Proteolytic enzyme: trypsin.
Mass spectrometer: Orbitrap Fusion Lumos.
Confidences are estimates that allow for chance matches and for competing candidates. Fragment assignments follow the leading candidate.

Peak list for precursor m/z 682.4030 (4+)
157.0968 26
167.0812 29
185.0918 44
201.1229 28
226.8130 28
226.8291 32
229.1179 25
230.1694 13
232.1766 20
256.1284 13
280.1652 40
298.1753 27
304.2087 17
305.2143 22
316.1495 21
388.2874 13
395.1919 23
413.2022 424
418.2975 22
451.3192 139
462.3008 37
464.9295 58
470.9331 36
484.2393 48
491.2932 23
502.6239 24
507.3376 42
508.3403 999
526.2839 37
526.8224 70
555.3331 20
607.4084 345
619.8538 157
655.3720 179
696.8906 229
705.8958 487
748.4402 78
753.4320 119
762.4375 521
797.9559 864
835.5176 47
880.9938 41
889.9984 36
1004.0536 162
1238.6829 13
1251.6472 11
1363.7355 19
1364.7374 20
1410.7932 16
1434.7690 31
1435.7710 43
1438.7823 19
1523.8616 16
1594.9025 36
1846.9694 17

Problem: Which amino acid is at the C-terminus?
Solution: K, that is, lysine.

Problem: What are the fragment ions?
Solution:
y1+ +K[+304.2071]	451.3192
y2+ +G	508.3403
y3+ +V	607.4084
y3++	304.2087
y5+ +DL	835.5176
b1+ +[+304.2071]-W	491.2932
b2++ +K[+304.2071]	462.3008
b3++ +E	526.8224
b4++ +G	555.3331
b5++ +E	619.8538
b6++ +A	655.3720
b7+ +T	1410.7932
b7++	705.8958
b8+ +L	1523.8616
b8++	762.4375
b9+ +A	1594.9025
b9++	797.9559
b11++ +PS	889.9984
b13++ +LD	1004.0536
b7-H2O++	696.8906
b8-H2O++	753.4320
b11-H2O++	880.9938
int(VG)	157.0968
int(PS-H2O)	167.0812
int(PS)	185.0918
int(SL)	201.1229
int(LD)	229.1179
int(APS)	256.1284
int(PSL-H2O)	280.1652
int(PSL)	298.1753
int(SLD)	316.1495
int(PSLD)	413.2022
int(PSLDL)	526.2839
whole tag	305.2143

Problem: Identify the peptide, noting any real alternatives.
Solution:
1. [+304.2071]-WK[+304.2071]EGEATLAPSLDLVGK[+304.2071], 0.99

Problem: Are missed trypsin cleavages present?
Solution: Yes; the enzyme missed 1, after K2.